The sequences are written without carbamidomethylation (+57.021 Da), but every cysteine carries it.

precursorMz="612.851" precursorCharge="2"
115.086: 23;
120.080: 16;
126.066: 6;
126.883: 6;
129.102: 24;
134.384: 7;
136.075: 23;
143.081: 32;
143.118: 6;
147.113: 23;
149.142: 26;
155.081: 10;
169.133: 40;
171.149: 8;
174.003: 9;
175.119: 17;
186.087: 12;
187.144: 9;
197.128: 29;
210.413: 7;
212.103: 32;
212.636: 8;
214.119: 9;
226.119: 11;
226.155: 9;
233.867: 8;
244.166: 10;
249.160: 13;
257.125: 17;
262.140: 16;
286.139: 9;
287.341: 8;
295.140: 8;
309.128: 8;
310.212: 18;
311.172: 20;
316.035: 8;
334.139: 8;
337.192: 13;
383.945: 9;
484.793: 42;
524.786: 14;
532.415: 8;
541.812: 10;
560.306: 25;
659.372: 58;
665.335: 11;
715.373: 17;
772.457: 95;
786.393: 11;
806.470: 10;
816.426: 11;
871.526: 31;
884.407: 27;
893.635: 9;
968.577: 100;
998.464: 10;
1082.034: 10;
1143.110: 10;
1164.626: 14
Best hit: AANPVIVNALDK
Conf.: 0.99
Not ruled out: n/a
Molecular formula: C54H93N15O17
Calculated mass: 1223.6874 Da
Matched intensity: 60%
Cleavages seen: 8 of 11
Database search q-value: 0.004
From protein: Citrate synthase (Fjoh_0367, A5FN11)
Location: 210-221
Taxon: Flavobacterium johnsoniae
Termini: one end was not made by the enzyme
Interpreted peaks: 115.086 = a2+; 129.102 = y1-H2O+; 143.081 = b2+; 147.113 = y1+; 169.133 = internal PV-CO; 186.087 = internal AN; 197.128 = internal PV; 212.103 = internal NP; 214.119 = internal VN; 257.125 = b3+; 262.140 = y2+; 310.212 = internal PVI; 311.172 = internal NPV; 484.793 = y9++; 541.812 = y10++; 560.306 = y5+; 659.372 = y6+; 772.457 = y7+; 871.526 = y8+; 968.577 = y9+

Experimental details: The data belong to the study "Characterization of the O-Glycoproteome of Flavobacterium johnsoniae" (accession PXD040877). This sample is of Flavobacterium johnsoniae UW101 origin. Recorded for this sample: strain: UW101; extract: SDS-PAGE gel bands, trypsin digest. Proteins were proteolysed with trypsin. These spectra were measured on Orbitrap Fusion Lumos.